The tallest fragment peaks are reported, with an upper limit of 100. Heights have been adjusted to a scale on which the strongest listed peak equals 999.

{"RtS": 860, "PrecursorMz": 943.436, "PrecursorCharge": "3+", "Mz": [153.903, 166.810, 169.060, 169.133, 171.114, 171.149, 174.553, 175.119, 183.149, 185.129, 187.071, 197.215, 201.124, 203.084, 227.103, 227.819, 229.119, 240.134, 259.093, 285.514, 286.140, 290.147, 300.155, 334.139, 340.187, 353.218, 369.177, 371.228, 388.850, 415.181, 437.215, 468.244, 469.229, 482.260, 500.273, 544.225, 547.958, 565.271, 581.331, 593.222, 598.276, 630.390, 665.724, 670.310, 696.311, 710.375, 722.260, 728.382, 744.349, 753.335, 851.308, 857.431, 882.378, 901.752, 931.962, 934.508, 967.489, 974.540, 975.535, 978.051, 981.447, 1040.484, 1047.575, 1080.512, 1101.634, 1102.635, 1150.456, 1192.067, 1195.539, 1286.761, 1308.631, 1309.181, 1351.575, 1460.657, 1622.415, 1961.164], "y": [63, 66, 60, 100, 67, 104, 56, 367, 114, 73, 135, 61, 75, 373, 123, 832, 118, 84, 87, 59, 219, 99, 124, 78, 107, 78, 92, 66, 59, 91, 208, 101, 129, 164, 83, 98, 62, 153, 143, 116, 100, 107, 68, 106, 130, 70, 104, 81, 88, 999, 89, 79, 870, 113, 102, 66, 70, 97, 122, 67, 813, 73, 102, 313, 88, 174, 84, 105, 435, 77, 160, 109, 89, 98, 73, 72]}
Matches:
1. EGVITVEEGSGFEDALDVVEGMQFDR, 99%
Formula: C121H186N30O46S | Neutral mass: 2827.286 Da | Order taken from the database: E1-G2, I4-T5, V6-E7, G9-A15
Assigned peaks: 175.119 y1; 290.147 y2; 437.215 y3; 565.271 y4; 696.311 y5; 753.335 y6; 882.378 y7; 981.447 y8; 1080.512 y9; 1195.539 y10; 598.276 y10++; 1308.631 y11; 187.071 b2; 286.140 b3; 500.273 b5; 728.382 b7; 857.431 b8; 169.060 b2-H2O; 482.260 b5-H2O; 581.331 b6-H2O; 710.375 b7-H2O; 1040.484 b11-H2O; 185.129 int AL; 201.124 int TV; 229.119 int VE; 259.093 int EE; 300.155 int DAL; 334.139 int GFE; 371.228 int GVIT; 415.181 int VEEG

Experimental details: The digesting enzyme was trypsin. Instrument for these spectra: Orbitrap Exploris 240.